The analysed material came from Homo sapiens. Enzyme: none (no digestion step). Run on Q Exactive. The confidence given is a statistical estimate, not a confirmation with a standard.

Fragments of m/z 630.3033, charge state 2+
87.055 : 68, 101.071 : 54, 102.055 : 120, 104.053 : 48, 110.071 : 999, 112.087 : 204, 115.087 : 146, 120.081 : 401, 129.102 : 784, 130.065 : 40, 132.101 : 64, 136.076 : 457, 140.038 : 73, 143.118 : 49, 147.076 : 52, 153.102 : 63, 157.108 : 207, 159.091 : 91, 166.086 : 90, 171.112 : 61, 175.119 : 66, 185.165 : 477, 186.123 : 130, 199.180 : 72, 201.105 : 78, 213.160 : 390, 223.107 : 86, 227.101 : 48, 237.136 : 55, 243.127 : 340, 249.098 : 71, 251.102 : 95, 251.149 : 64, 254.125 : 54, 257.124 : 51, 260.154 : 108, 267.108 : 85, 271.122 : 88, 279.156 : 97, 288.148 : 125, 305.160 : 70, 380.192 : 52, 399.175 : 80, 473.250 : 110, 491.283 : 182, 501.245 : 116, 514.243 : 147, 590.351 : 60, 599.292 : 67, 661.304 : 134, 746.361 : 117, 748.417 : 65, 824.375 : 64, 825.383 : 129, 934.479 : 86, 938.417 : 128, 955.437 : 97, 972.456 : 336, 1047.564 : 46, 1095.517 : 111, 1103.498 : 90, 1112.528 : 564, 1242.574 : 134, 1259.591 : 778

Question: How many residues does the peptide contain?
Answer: Its length is 9 residues.

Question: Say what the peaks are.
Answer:
m/z 87.055: imm. N
m/z 102.055: imm. E
m/z 104.053: imm. M
m/z 112.087: imm. R-NH3
m/z 120.081: imm. F
m/z 136.076: imm. Y
m/z 166.086: y1
m/z 260.154: a2
m/z 271.122: b2-NH3
m/z 288.148: b2
m/z 305.160: y2-NH3
m/z 514.243: b4
m/z 599.292: y4
m/z 746.361: y5
m/z 824.375: b6
m/z 938.417: b7
m/z 955.437: y7-NH3
m/z 972.456: y7
m/z 1103.498: y8
m/z 1259.591: prec

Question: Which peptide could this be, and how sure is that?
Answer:
#1 RMPEFYNRF (0.99)

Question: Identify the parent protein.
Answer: Argininosuccinate synthase (ASS1, P00966), residues 146 to 154.

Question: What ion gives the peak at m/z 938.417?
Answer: Peak m/z 938.417 -> b7: the first 7 residues (RMPEFYN), charge 1+.

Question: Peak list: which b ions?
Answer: b2, b4, b6 and b7.

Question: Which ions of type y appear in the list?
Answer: y1, y4, y5, y7 and y8.